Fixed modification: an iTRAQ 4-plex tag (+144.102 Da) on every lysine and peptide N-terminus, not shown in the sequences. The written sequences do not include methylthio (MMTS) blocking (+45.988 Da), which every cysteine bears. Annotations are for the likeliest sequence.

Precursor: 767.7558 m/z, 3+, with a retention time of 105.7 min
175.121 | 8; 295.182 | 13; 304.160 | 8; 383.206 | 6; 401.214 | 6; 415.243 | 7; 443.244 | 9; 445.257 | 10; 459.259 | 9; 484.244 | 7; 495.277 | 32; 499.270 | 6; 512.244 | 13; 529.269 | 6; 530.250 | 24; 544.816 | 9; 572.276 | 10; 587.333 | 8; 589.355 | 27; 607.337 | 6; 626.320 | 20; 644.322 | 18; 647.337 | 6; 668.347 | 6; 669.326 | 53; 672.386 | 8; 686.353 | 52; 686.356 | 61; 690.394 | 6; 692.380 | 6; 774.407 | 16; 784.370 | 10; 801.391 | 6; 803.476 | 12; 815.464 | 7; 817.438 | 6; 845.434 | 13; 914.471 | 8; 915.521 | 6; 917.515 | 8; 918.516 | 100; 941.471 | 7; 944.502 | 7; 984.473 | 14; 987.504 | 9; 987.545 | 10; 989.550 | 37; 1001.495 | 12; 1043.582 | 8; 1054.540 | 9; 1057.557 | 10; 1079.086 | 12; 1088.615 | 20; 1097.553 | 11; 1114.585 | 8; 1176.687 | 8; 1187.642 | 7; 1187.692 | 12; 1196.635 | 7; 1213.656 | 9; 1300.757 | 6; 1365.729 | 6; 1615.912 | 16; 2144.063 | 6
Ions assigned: y1 +R = 175.121 | y2 +E = 304.160 | y5 +PER = 686.356 | y6 +D = 801.391 | y7 +I = 914.471 | y8 +S = 1001.495 | y9 +L = 1114.585 | y10 +V = 1213.656 | y10++ = 607.337 | y12++ +AV = 692.380 | b3 +KGD = 589.355 | b3++ = 295.182 | b4 +T = 690.394 | b5 +L = 803.476 | b6 +D = 918.516 | b7 +A = 989.550 | b7++ = 495.277 | b8 +V = 1088.615 | b8++ = 544.816 | b9 +V = 1187.692 | b10 +L = 1300.757 | b13 +SID = 1615.912 | y3-NH3 = 443.244 | y4-NH3 = 572.276 | y5-H2O = 668.347 | y5-NH3 = 669.326 | y6-NH3 = 784.370 | y8-NH3 = 984.473 | y9-NH3 = 1097.553 | y10-NH3 = 1196.635 | y12-H2O = 1365.729 | b4-H2O = 672.386 | int(PER) = 383.206 | int(PERE) = 512.244
What it could be:
1. KGDTLDAVVLSIDPERER | 99%
PTMs: only the fixed ones
Molecular formula: C93[13C]6H169N27[15N]2O33
Mass error: -5.4 ppm
Backbone bonds with an ion: 13 of 17
Measured neutral mass: 2300.246 Da

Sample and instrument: Origin (species): Acidithiobacillus ferrooxidans ATCC 53993. Sample conditions: strain: ATCC 53993; material: cells; itraq mix: control (114), adapted to 100 mM CdSO4 (115), 60 min shock in 75 mM CdSO4 (116). The protein sample was treated with trypsin for digestion. The experiment used TripleTOF 5600 as its mass spectrometer.